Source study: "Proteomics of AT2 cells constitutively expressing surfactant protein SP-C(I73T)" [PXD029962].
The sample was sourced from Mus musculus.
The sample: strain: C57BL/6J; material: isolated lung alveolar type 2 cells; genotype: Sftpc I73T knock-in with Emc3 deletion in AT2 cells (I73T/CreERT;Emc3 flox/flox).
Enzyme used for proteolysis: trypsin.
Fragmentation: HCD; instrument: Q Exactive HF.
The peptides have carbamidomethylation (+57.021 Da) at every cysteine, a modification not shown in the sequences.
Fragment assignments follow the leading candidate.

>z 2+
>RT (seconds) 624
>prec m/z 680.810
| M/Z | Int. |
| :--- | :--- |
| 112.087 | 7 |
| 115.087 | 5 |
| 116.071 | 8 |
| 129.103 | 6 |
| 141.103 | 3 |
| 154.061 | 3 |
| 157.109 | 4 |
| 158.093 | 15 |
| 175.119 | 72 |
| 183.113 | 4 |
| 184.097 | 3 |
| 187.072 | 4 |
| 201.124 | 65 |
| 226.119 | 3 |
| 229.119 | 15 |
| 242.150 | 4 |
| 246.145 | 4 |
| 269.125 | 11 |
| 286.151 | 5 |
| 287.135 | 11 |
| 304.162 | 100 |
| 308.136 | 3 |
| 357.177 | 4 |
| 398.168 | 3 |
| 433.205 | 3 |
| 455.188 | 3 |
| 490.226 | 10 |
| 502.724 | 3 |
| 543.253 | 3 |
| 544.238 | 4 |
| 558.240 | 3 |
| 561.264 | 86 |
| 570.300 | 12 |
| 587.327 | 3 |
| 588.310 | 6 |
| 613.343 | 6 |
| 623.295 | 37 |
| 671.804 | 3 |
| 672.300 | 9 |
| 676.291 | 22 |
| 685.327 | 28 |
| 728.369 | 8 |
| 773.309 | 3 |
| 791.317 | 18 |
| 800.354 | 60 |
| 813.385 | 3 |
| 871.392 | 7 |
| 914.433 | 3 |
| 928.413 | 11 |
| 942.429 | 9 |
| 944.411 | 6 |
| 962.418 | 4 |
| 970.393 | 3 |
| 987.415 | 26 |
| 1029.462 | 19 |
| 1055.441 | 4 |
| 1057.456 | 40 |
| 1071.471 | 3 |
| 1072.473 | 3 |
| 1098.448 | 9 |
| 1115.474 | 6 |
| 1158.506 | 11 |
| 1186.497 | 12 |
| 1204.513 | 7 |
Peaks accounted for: {"175.119": "y1", "304.162": "y2", "433.205": "y3", "490.226": "y4", "561.264": "y5", "676.291": "y6", "791.317": "y7", "502.724": "y9^2", "623.295": "y11^2", "229.119": "b2", "357.177": "b3", "570.300": "b5", "685.327": "b6", "800.354": "b7", "871.392": "b8", "928.413": "b9", "1057.456": "b10", "1186.497": "b11", "157.109": "y1-18", "158.093": "y1-17", "286.151": "y2-18", "287.135": "y2-17", "543.253": "y5-18", "544.238": "y5-17", "773.309": "y7-18", "987.415": "y9-17", "1115.474": "y10-17", "558.240": "y10-17^2", "201.124": "a2", "1029.462": "a10", "1158.506": "a11", "671.804": "parent-18^2", "672.300": "parent-17^2", "187.072": "internal DA", "242.150": "internal LQ", "112.087": "immonium R-17"}
Top candidate: DLQGRDDAGEER
Confidence: 99%
PTMs: none; Chemical formula: C52H85N19O24; Explained intensity: 84%; Organism: Mus musculus; Precursor neutral mass: 1359.605 Da